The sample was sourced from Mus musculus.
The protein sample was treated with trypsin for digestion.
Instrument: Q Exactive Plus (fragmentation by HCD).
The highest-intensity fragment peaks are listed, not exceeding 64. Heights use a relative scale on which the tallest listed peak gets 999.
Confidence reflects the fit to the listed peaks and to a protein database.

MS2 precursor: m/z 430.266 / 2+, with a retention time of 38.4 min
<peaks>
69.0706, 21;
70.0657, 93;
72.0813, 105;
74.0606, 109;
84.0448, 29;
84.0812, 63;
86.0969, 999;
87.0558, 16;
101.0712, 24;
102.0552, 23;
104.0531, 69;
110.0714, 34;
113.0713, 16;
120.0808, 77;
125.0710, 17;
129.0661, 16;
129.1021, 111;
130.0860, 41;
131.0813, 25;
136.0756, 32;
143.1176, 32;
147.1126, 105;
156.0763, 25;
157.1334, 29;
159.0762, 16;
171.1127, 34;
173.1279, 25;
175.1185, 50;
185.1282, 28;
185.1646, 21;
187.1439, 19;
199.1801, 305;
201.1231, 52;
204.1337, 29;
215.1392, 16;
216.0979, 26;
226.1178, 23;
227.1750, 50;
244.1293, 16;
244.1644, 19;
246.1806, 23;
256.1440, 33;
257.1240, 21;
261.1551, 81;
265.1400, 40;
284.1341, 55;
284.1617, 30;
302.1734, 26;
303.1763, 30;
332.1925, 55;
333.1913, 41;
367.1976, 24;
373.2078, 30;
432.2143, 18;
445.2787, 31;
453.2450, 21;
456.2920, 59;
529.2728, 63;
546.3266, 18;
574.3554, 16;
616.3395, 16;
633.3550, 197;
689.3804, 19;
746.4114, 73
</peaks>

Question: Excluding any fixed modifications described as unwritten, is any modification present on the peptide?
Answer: None.

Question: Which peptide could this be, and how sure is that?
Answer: IISTLANK - very high

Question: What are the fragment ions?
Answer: immonium T 74.06 | immonium K-NH3 84.08 | immonium L/I 86.10 | immonium N 87.06 | y1-H2O 129.10 | y1-NH3 130.09 | y1 147.11 | internal LA-CO 157.13 | internal IS-CO 173.13 | internal LA 185.13 | internal TL-CO 187.14 | a2 199.18 | internal IS 201.12 | internal TL 215.14 | b2 227.18 | y2-NH3 244.13 | y2 261.16 | y3 332.19 | internal STLA 373.21 | y4 445.28 | y5 546.33 | y6 633.36

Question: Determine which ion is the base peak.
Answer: That's immonium L/I at m/z 86.0969, in other words the immonium ion of leucine or isoleucine.